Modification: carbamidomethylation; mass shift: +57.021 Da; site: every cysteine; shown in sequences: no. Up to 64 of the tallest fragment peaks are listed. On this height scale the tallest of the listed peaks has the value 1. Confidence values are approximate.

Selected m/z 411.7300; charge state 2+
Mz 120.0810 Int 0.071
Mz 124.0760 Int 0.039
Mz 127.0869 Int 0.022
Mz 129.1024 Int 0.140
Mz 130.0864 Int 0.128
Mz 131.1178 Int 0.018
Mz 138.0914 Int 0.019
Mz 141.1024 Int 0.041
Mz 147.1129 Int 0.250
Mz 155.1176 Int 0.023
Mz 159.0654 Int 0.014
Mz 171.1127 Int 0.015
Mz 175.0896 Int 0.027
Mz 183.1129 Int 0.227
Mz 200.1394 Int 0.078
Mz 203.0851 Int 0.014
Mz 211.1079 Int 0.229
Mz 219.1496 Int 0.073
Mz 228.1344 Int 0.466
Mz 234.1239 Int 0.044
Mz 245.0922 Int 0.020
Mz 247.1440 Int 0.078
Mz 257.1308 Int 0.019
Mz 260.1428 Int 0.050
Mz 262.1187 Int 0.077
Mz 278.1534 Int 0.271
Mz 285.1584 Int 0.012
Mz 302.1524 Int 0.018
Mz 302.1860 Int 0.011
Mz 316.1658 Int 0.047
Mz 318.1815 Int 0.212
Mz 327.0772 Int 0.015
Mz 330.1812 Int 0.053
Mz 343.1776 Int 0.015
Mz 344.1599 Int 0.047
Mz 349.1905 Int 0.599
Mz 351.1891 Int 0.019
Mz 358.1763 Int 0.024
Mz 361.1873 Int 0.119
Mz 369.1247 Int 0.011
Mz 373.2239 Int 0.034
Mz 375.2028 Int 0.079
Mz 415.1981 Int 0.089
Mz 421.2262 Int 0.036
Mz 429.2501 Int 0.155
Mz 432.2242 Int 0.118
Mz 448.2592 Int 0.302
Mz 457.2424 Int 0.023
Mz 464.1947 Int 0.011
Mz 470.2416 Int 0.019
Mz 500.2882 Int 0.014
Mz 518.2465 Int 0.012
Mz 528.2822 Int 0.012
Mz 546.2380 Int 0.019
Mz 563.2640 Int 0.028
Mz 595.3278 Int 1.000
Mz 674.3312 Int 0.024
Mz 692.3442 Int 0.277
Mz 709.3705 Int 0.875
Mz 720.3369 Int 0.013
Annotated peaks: {"y5": 595.3278, "y6": 709.3705, "y3": 349.1905, "b2": 228.1344, "y4": 448.2592, "y6-NH3": 692.3442, "y2": 278.1534, "y1": 147.1129, "b2-NH3": 211.1079, "int(FVA)": 318.1815, "y1-H2O": 129.1024, "y1-NH3": 130.0864, "int(NFV)": 361.1873, "int(NFVA)": 432.2242, "b3": 375.2028, "int(FV)": 247.1440, "a2": 200.1394, "int(NF)": 262.1187, "int(FV-CO)": 219.1496, "imm(F)": 120.0810, "y2-H2O": 260.1428, "int(NF-CO)": 234.1239, "int(AM-CO)": 175.0896, "b3-NH3": 358.1763, "b4-NH3": 457.2424, "int(VAM)": 302.1524, "int(VA)": 171.1127, "int(AM)": 203.0851, "b5-NH3": 528.2822}
Peptide call: INFVAMK, 0.99
PTMs: none
Chemical formula: C38H63N9O9S
Error: -1.8 ppm
Bond coverage: 6 of 6
Order taken from the database: none

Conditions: Source organism: Homo sapiens. How were the ions fragmented? By HCD.